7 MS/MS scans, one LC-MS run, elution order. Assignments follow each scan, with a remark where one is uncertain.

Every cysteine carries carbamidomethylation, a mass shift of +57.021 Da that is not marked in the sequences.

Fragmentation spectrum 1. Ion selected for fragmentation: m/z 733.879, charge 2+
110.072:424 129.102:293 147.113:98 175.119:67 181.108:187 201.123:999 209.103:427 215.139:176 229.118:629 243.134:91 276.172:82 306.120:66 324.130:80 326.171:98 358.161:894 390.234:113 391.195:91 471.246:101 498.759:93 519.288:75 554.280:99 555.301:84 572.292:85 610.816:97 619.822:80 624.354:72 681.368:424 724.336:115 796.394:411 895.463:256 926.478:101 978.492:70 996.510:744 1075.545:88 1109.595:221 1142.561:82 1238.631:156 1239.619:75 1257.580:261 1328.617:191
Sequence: FKDPYYTIQYK at M+1, probability 0.40
Explained peaks: y1-H2O (129.102), y1 (147.113), b3 (391.195), y8 (1075.545), b2 (276.172), y7 (978.492)

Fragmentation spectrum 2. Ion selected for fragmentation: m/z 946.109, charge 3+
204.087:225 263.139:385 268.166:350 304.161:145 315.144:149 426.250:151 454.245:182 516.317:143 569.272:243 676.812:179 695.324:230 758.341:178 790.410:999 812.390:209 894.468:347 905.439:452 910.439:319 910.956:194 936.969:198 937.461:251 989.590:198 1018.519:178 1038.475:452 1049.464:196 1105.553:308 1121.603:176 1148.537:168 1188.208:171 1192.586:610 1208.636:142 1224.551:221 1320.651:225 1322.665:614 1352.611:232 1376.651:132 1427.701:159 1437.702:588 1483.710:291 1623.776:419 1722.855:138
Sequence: AHGPQGFSQQWQYQSSIDPEELFR at M+1, probability 0.90
Explained peaks: y6 (790.410), y10 (1192.586), y7 (905.439), b10 (1038.475), y9 (1105.553), y12 (1483.710), b12 (1352.611), b7 (695.324), y11 (1320.651), b11 (1224.551), b12(2+) (676.812), b13(2+) (758.341), y8 (1018.519), int(QW) (315.144)

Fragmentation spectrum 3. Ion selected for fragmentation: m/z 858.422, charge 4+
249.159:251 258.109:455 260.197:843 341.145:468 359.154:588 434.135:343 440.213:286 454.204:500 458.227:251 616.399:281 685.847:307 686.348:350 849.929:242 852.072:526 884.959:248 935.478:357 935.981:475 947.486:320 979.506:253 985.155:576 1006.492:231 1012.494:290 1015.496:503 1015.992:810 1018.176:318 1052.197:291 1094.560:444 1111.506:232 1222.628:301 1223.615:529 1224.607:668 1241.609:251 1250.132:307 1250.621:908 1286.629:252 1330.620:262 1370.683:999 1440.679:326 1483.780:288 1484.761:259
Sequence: SSTTVSGTHAPTGTICTGDLIFEDTFDKLDLK at M+3, probability 0.90
Explained peaks: y11 (1370.683), y2 (260.197), y17(2+) isotope (1015.992), b4-H2O (359.154), y10 (1223.615), y17(2+) (1015.496), y16(2+) isotope (935.981), b3-H2O (258.109), y9 (1094.560), y16(2+) (935.478), y11(2+) isotope (686.348), int(CTGD) (434.135), y11(2+) (685.847), y22(2+) (1250.132), y12 (1483.780), y5 (616.399), b5-H2O (458.227), y22-NH3(2+) (1241.609), y15(2+) (884.959), y17-H2O(2+) (1006.492)

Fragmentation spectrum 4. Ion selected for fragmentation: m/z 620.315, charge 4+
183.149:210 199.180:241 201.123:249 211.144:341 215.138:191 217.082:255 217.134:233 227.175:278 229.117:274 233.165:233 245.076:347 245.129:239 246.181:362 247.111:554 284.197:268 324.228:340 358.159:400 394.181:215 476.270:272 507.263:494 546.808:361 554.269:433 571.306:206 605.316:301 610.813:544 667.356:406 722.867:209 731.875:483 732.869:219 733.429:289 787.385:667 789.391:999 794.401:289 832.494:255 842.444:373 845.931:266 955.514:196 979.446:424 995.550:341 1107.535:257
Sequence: VKDDLSELDELLKDCVETEVK at M+1, probability 0.99
Explained peaks: y13(2+) (789.391), b7 (787.385), y10(2+) (610.813), y12(2+) (731.875), y9(2+) (554.269), y8 (979.446), y11(2+) (667.356), int(ELD) (358.159), y2 (246.181), int(DE) (245.076), b2-NH3 (211.144), y5 (605.316), int(LL) (227.175), int(DL) (229.117), y4 (476.270), y14(2+) (845.931), y9 (1107.535), int(SE) (217.082), int(LS) (201.123), int(LL-CO) (199.180), y12-H2O(2+) (722.867), b5 (571.306)

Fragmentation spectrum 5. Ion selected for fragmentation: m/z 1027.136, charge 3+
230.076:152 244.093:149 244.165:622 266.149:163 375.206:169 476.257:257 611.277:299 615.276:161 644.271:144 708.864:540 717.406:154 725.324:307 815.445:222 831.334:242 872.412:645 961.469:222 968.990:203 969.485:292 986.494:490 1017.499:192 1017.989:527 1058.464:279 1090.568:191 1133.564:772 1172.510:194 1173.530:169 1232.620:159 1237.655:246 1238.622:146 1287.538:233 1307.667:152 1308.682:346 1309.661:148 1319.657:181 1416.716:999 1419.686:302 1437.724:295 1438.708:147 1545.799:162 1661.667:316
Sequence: GTTHDVNFWNDMNEPSVFNGPEITMPK at M+2, probability 0.99
Explained peaks: y13 (1416.716), y10 (1133.564), y2 (244.165), y13(2+) (708.864), y9 (986.494), b14 (1661.667), b7 (725.324), b6 (611.277), b9 (1058.464), y4 (476.257), b14(2+) (831.334), b11 (1287.538), y7 (815.445), b10 (1172.510), y12 (1319.657), y3 (375.206), y11 (1232.620), int(ND) (230.076), int(NE) (244.093), b11(2+) (644.271)

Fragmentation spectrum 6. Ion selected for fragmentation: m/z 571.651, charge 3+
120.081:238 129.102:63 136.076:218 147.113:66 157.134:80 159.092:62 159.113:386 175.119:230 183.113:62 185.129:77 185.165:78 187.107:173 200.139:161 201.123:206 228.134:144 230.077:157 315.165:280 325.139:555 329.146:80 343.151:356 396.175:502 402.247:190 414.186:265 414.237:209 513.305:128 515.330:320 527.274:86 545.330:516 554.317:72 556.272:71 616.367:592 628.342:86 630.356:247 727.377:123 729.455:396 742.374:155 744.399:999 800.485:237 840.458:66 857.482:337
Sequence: SVQVVNDLINDINLR at M+1, probability 0.99
Explained peaks: y6 (744.399), a2 (159.113), y7 (857.482), y4 (515.330), b3 (315.165), y5 (630.356), y1 (175.119), b4 (414.237), y3 (402.247), b2 (187.107), int(VQ-CO) (200.139), int(ND) (230.077), b7 (742.374), int(VQ) (228.134), b5 (513.305), y6-NH3 (727.377), int(VND) (329.146), y7-NH3 (840.458)

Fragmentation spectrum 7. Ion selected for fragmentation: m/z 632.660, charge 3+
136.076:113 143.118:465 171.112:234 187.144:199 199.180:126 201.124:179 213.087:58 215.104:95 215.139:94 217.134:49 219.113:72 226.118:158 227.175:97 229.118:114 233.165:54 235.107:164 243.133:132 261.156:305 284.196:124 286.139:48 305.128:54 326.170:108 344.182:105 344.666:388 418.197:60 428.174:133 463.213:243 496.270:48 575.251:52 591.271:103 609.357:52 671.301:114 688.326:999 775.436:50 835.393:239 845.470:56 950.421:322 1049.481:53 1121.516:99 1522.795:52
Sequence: GLLETLFAVDFPQSDNK at M+2, probability 0.99
Explained peaks: y6 (688.326), a2 (143.118), y6(2+) (344.666), y8 (950.421), y2 (261.156), y4 (463.213), y7 (835.393), b2 (171.112), int(TL-CO) (187.144), int(PQ) (226.118), int(PQSD) (428.174), int(LE) (243.133), int(LL-CO) (199.180), b3 (284.196), y6-NH3 (671.301), int(LET-H2O) (326.170), int(LET) (344.182), y5 (591.271), int(LL) (227.175), int(VD) (215.104), int(TL) (215.139), int(FA) (219.113), y7(2+) (418.197), b8 (845.470), y9 (1049.481), b6-H2O (609.357), int(AVD) (286.139), b5-H2O (496.270)

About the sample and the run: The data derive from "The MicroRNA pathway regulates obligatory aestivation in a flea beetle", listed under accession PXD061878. The sample is from Psylliodes chrysocephalus. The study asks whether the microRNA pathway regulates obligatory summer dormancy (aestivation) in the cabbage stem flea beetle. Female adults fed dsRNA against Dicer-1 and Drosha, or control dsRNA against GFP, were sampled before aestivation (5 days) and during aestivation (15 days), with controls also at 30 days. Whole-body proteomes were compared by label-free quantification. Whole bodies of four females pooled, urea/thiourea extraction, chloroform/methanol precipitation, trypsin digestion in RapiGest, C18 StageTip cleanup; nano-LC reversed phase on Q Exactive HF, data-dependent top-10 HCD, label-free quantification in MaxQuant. Recorded for this sample: material: whole body, adult females (pool of 4). Digestion of the proteins employed trypsin. The fragments were produced by HCD.